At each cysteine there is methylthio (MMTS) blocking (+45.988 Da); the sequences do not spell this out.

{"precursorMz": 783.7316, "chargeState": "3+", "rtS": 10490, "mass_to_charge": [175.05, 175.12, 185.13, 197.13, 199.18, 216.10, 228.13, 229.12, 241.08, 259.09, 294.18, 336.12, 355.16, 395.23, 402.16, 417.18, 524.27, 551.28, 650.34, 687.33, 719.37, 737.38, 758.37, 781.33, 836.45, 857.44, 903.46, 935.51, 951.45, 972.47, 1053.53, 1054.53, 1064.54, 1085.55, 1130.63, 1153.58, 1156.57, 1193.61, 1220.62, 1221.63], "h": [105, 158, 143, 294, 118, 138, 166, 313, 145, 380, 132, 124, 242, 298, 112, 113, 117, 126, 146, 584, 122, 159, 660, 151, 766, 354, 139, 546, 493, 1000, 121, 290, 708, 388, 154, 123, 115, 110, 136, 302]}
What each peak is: 294.18 -> y2+ +FK, 395.23 -> y3+ +T, 524.27 -> y4+ +E, 687.33 -> y5+ +Y, 758.37 -> y6+ +A, 857.44 -> y7+ +V, 972.47 -> y8+ +D, 1085.55 -> y9+ +I, 1156.57 -> y10+ +A, 197.13 -> b2+ +VP, 551.28 -> b5+ +EQP, 650.34 -> b6+ +V, 737.38 -> b7+ +S, 836.45 -> b8+ +V, 935.51 -> b9+ +V, 1064.54 -> b10+ +E, 1193.61 -> b11+ +E, 719.37 -> b7-H2O+, 185.13 -> internal-AI, 229.12 -> internal-VE, 241.08 -> internal-EE-H2O, 259.09 -> internal-EE, 355.16 -> internal-PEQ
Sequence: VPEQPVSVVEEAIDVAYETFK
Est. probability: 0.99
Modified residues: none
Formula: C107H165N23O36
Precursor error: -2.5 ppm
Bond coverage: 16 of 20
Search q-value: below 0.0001
Neutral mass: 2348.173 Da
Residues the ladder does not order: V1-P2, E3-P5, F20-K21

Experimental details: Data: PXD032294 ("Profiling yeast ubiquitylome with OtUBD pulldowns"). The sample originates from Saccharomyces cerevisiae. The protein sample was treated with trypsin for digestion. The mass spectrometer used for acquisition was Q Exactive.